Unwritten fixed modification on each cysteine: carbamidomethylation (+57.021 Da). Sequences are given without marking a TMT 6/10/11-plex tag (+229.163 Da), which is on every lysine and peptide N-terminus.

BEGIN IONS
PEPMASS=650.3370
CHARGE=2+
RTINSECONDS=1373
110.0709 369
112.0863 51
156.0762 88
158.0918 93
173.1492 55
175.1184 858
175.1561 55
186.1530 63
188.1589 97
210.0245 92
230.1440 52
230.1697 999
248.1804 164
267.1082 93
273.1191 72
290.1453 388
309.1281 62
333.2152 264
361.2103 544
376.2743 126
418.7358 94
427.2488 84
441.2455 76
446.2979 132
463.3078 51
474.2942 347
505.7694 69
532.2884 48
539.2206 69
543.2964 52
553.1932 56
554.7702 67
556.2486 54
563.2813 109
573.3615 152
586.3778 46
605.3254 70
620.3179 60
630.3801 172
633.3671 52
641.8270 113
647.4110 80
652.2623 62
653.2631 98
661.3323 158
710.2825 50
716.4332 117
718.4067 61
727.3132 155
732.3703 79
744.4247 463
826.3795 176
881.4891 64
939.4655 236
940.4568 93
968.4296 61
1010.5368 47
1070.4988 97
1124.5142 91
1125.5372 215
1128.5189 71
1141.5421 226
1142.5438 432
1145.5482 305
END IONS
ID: MIVGNHEDR, probability 99%
Mods: only the fixed ones; Molecular formula: C51[13C]4H91N16[15N]O17S; Calculated monoisotopic mass: 1298.6604 Da; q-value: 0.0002; Protein's organism: Mus musculus; Order taken from the database: none
Peak annotations:
175.1184 → y1
290.1453 → y2
556.2486 → y4
727.3132 → y6
826.3795 → y7
939.4655 → y8
361.2103 → b1
474.2942 → b2
573.3615 → b3
630.3801 → b4
744.4247 → b5
881.4891 → b6
441.2455 → b6++
1010.5368 → b7
505.7694 → b7++
563.2813 → b8++
158.0918 → y1-NH3
273.1191 → y2-NH3
539.2206 → y4-NH3
653.2631 → y5-NH3
710.2825 → y6-NH3
554.7702 → b8-NH3++
333.2152 → a1
446.2979 → a2
716.4332 → a5
641.8270 → p-NH3++
267.1082 → int(HE)
309.1281 → int(GNH)
110.0709 → imm H
112.0863 → imm R-NH3
230.1697 → cleaved tag

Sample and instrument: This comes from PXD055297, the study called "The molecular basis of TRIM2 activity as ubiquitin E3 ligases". Organisms in this study: Homo sapiens and Mus musculus. Conditions of this sample: method: TMT isobaric labelling, high pH reversed-phase fractionation, nanoLC-MS/MS DDA; fraction: fraction 10. The sample was digested using trypsin. Fragmentation = HCD.